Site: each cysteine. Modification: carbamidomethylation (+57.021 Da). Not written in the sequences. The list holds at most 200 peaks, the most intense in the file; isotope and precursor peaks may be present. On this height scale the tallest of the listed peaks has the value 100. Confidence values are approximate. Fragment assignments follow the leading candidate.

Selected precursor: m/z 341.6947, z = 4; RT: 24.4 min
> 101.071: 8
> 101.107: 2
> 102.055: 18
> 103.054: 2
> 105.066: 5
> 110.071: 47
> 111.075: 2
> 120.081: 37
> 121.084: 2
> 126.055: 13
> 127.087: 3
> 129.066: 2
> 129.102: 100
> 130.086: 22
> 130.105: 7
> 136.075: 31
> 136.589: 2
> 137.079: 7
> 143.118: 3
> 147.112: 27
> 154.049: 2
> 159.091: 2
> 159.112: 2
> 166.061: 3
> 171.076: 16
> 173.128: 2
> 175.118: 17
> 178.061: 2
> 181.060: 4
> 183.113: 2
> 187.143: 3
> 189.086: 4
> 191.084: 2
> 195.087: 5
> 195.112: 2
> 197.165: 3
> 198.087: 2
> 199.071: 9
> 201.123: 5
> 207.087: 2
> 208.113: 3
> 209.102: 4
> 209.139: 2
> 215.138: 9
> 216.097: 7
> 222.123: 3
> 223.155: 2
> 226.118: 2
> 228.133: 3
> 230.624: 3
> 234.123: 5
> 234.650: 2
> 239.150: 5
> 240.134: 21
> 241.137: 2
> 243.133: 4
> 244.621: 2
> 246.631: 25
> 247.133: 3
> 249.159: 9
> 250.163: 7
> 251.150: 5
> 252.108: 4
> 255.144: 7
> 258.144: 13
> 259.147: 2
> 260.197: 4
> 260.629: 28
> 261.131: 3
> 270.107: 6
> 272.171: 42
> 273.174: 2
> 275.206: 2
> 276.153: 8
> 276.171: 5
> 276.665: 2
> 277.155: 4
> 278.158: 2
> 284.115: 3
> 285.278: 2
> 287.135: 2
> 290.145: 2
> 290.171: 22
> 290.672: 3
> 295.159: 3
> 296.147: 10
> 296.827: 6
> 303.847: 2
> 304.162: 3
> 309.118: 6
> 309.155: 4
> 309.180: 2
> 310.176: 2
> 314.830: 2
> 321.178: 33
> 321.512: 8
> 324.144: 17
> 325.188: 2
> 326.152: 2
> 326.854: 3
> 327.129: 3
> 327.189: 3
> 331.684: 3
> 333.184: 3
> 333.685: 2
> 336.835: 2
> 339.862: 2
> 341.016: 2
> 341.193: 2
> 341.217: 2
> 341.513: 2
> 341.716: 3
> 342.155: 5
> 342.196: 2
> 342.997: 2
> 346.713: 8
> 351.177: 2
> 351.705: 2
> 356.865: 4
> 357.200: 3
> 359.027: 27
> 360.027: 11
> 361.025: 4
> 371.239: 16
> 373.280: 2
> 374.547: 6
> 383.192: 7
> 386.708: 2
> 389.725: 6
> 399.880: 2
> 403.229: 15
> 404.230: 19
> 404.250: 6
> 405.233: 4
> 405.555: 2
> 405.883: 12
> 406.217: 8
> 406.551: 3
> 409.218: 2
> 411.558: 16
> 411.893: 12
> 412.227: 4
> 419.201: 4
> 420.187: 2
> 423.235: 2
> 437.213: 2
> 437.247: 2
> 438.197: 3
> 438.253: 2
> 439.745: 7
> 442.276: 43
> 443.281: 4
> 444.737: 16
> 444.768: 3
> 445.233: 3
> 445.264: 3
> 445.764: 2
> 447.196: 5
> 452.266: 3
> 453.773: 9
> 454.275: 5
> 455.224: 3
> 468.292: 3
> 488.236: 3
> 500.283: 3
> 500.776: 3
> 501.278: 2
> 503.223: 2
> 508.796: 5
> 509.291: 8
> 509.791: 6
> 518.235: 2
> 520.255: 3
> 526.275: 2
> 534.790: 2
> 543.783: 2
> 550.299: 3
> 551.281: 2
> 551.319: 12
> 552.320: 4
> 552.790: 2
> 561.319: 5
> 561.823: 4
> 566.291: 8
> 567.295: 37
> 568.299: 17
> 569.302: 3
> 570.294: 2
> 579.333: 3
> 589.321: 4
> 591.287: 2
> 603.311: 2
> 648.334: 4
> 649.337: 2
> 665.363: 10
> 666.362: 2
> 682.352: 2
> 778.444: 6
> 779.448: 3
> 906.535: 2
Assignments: 147.112 y1, 276.153 y2, 404.250 y3, 551.319 y4, 665.363 y5, 333.184 y5²⁺, 778.444 y6, 389.725 y6²⁺, 906.535 y7, 453.773 y7²⁺, 561.319 y9²⁺, 374.547 y9³⁺, 243.133 b2, 129.102 y1-H2O, 130.086 y1-NH3, 258.144 y2-H2O, 648.334 y5-NH3, 444.768 y7-H2O²⁺, 445.264 y7-NH3²⁺, 508.796 y8-H2O²⁺, 509.291 y8-NH3²⁺, 215.138 a2, 101.071 imm(Q), 101.107 imm(K), 102.055 imm(E), 120.081 imm(F), 121.084 imm(F) 13C, 130.105 y1-H2O 13C, 259.147 y2-H2O 13C, 277.155 y2 13C, 333.685 y5²⁺ 13C, 445.764 y7-NH3²⁺ 13C, 454.275 y7²⁺ 13C, 509.791 y8-NH3²⁺ 13C, 552.320 y4 13C, 561.823 y9²⁺ 13C, 649.337 y5-NH3 13C, 666.362 y5 13C, 779.448 y6 13C
Suggested sequence: IESQKLNFKEK
Probability correct: 0.99
Mods: none; Precursor neutral mass: 1362.750 Da

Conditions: Taxon: Homo sapiens. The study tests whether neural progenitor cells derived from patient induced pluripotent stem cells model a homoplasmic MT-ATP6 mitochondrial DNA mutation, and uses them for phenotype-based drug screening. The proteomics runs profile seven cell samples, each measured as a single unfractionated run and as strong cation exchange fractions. Conditions of this sample: method: strong cation exchange fractionation; extract: strong cation exchange peptide fraction; fraction: SCX fraction X. The peptides come from proteins digested with trypsin. Fragmentation was done with HCD.